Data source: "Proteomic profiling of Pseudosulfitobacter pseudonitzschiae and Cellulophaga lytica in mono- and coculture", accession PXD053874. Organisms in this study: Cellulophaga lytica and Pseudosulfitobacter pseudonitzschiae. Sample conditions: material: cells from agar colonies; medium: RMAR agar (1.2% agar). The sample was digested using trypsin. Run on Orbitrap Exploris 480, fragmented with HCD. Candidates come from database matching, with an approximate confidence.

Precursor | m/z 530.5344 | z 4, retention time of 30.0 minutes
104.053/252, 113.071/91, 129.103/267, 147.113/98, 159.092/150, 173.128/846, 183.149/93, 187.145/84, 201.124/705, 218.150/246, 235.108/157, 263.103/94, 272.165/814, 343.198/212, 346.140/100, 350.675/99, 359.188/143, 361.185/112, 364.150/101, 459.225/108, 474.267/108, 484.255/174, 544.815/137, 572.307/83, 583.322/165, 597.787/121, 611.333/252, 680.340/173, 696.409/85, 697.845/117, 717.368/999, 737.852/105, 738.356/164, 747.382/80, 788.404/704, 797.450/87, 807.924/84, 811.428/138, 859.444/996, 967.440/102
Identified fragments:
147.113 y1 +K
218.150 y2 +A
967.440 y8
597.787 y11++ +GAV
697.845 y13++ +SL
747.382 y14++ +V
811.428 y15++ +K
611.333 y17+++ +PL
201.124 y2-NH3
129.103 a2
104.053 immonium M
Call: VGMPLKVSLGAVDDKEFDAK, probability 90%
Modifications: none
Monoisotopic mass: 2118.1031 Da
Precursor mass error: +2.5 ppm
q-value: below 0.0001
Taxon: Cellulophaga lytica
Precursor neutral mass: 2118.108 Da
Probably co-isolated: SLAAWGIEGR, charge 2, m/z 530.28; its peaks: b4 343.198, y3 361.185, y4 474.267, y6 717.368, y7 788.404, y8 859.444